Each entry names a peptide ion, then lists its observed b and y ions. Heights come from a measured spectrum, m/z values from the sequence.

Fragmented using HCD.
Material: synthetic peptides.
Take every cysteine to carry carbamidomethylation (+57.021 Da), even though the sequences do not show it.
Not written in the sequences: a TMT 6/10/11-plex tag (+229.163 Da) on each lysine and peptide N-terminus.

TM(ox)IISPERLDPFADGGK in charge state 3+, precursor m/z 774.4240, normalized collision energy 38
331.22 1482 b(1); 376.28 1111 y(1); 433.30 555 y(2)
460.76 555 y(7)^2; 478.25 555 b(2); 490.32 7222 y(3)
587.33 555 b(8)^2; 591.34 555 b(3); 605.35 1666 y(4)
652.86 741 y(10)^2; 676.38 1666 y(5); 701.38 6479 b(10)^2
704.42 741 b(4); 765.91 926 y(12)^2; 791.45 926 b(5)
809.43 555 y(13)^2; 823.45 555 y(6); 865.97 741 y(14)^2
916.48 370 b(14)^2; 920.50 10000 y(7); 922.51 926 y(15)^2
1035.53 185 y(8); 1148.61 185 y(9)

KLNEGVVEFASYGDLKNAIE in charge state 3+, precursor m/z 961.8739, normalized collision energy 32
148.06 300 y(1); 261.14 400 y(2); 350.76 100 b(2)^2
407.78 300 b(3)^2; 472.30 1100 b(4)^2; 500.81 2600 b(5)^2
550.35 5601 b(6)^2; 587.43 300 b(1); 599.88 5000 b(7)^2
664.40 10000 b(8)^2; 700.51 200 b(2); 705.38 200 y(11)^2
737.94 4600 b(9)^2; 773.46 3999 b(10)^2; 803.48 1400 y(5)
816.97 1600 b(11)^2; 898.50 300 b(12)^2; 916.57 1300 y(6)
927.01 200 b(13)^2; 943.60 500 b(4); 984.53 600 b(14)^2
1000.62 200 b(5); 1031.59 400 y(7); 1088.61 2100 y(8)
1099.69 900 b(6); 1198.76 600 b(7); 1219.70 200 b(16)^2
1251.68 1000 y(9); 1327.80 500 b(8); 1338.71 1300 y(10)
1409.75 700 y(11); 1545.90 200 b(10)

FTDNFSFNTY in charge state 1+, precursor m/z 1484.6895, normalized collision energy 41
377.24 3701 b(1); 478.29 1600 b(2); 593.31 10000 b(3)
707.36 4500 b(4); 854.42 1000 b(5); 941.46 600 b(6)

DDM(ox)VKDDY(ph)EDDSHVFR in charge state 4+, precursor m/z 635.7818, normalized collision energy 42
175.12 4399 y(1); 279.66 4800 y(4)^2; 322.19 6201 y(2)
323.18 2700 y(5)^2; 345.20 1600 b(1); 380.69 900 y(6)^2
421.26 10000 y(3); 438.20 400 y(7)^2; 460.22 6001 b(2)
502.73 200 y(8)^2; 532.30 900 b(5)^2; 558.31 4199 y(4)
589.81 600 b(6)^2; 607.26 1500 b(3); 645.35 3301 y(5)
647.32 2000 b(7)^2; 760.37 1700 y(6); 875.40 1899 y(7)
1004.44 800 y(8); 1247.47 200 y(9); 1362.50 200 y(10)

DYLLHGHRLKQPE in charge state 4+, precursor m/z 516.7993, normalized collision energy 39
148.06 900 y(1); 245.11 2500 y(2); 345.20 6299 b(1)
436.25 200 b(5)^2; 444.26 2600 y(9)^3; 464.76 200 b(6)^2
500.31 600 y(6)^2; 508.26 10000 b(2); 564.68 400 b(10)^3
568.84 1899 y(7)^2; 597.35 9302 y(8)^2; 607.36 400 b(11)^3
621.34 8599 b(3); 665.88 5400 y(9)^2; 722.42 1000 y(10)^2
730.43 300 y(4); 734.43 3201 b(4); 843.51 400 y(5)
871.49 200 b(5)

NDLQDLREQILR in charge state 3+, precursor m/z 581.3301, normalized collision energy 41
175.12 6401 y(1); 288.20 1000 y(2); 344.21 700 b(1)
401.29 500 y(3); 407.75 300 y(6)^2; 459.24 4500 b(2)
464.29 10000 y(7)^2; 521.80 200 y(8)^2; 529.35 900 y(4)
542.80 200 b(7)^2; 572.32 1400 b(3); 607.32 300 b(8)^2
642.38 1300 y(10)^2; 658.39 1801 y(5); 671.35 1600 b(9)^2
700.38 800 b(4); 727.89 300 b(10)^2; 784.44 400 b(11)^2
815.41 3701 b(5)

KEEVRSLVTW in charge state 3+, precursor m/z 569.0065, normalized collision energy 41
205.10 10000 y(1); 294.22 975 b(1)^2; 306.14 6587 y(2)
358.74 2439 b(2)^2; 423.26 6831 b(3)^2; 472.79 3416 b(4)^2
550.85 4146 b(5)^2; 587.43 488 b(1); 594.36 3901 b(6)^2
650.90 9023 b(7)^2; 700.44 2683 b(8)^2; 716.47 975 b(2)
750.96 732 b(9)^2; 761.43 488 y(6); 845.51 1951 b(3)
860.50 3416 y(7); 944.58 975 b(4); 989.54 975 y(8)
1118.58 1708 y(9); 1300.80 732 b(7)

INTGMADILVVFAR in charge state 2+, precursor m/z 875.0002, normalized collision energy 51
175.12 6699 y(1); 246.16 1200 y(2); 343.25 5200 b(1)
393.22 900 y(3); 457.30 2800 b(2); 492.29 900 y(4)
558.34 1400 b(3); 591.36 500 y(5); 615.37 5400 b(4)
704.45 400 y(6); 746.41 2900 b(5); 817.53 900 y(7)
932.47 10000 b(7); 1045.55 800 b(8); 1158.64 200 b(9)

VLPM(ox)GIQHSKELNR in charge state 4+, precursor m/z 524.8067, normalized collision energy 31
175.12 833 y(1); 329.24 833 b(1); 371.55 1389 y(7)^3
402.25 555 y(3); 414.24 278 y(8)^3; 442.32 5835 b(2)
444.78 555 y(5)^2; 451.93 555 y(9)^3; 470.94 555 y(10)^3
488.29 4167 y(6)^2; 531.29 555 y(4); 552.30 1111 y(12)^3
556.82 8335 y(7)^2; 561.32 278 b(8)^2; 565.66 278 b(11)^3
603.35 278 b(12)^3; 620.85 10000 y(8)^2; 641.37 555 b(13)^3
677.39 833 y(9)^2; 686.41 1111 b(4); 705.90 3889 y(10)^2
743.43 3889 b(5); 779.42 555 y(11)^2; 827.95 278 y(12)^2
856.52 833 b(6); 984.57 555 b(7)

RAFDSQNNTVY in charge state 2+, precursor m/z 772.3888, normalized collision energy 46
182.08 1492 y(1); 386.27 3284 b(1); 403.72 1642 b(5)^2
457.31 896 b(2); 467.75 4180 b(6)^2; 524.77 4031 b(7)^2
581.79 1791 b(8)^2; 604.38 1941 b(3); 719.40 10000 b(4)
806.44 3881 b(5); 934.49 2538 b(6); 1048.54 2090 b(7)
1162.58 597 b(8)